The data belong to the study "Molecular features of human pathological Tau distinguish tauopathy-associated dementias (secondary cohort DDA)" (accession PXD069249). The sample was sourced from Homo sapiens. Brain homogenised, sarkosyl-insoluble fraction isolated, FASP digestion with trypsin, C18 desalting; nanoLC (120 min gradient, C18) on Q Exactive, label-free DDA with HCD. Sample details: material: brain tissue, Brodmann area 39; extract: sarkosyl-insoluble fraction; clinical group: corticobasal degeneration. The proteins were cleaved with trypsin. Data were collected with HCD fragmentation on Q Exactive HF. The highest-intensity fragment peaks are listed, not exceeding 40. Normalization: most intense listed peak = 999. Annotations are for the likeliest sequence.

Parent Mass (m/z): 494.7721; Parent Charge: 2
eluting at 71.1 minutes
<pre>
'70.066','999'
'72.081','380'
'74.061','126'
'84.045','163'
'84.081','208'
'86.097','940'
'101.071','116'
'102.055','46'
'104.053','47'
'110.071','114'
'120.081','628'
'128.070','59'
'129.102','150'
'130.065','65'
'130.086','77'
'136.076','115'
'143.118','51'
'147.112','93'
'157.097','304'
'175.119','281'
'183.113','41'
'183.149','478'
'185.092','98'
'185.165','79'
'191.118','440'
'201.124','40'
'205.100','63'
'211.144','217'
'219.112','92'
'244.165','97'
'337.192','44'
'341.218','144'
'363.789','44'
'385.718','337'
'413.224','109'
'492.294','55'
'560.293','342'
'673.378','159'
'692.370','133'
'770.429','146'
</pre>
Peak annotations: {"175.119": "y1+ +R", "413.224": "y3+ +TH", "560.293": "y4+ +F", "673.378": "y5+ +L", "337.192": "y5++", "770.429": "y6+ +P", "385.718": "y6++", "219.112": "b2+ +AF", "191.118": "a2+", "183.149": "int PL-CO", "211.144": "int PL", "70.066": "Imm-P", "74.061": "Imm-T", "86.097": "Imm-L/I", "110.071": "Imm-H", "120.081": "Imm-F"}
Candidate: AFPLFTHR
Chance of being right: 0.99
Modifications: none; Molecular formula: C48H69N13O10; Mass error: +0.6 ppm; Bond coverage: 5 of 7; Observed mass: 987.530 Da; Order taken from the database: A1-F2, T6-H7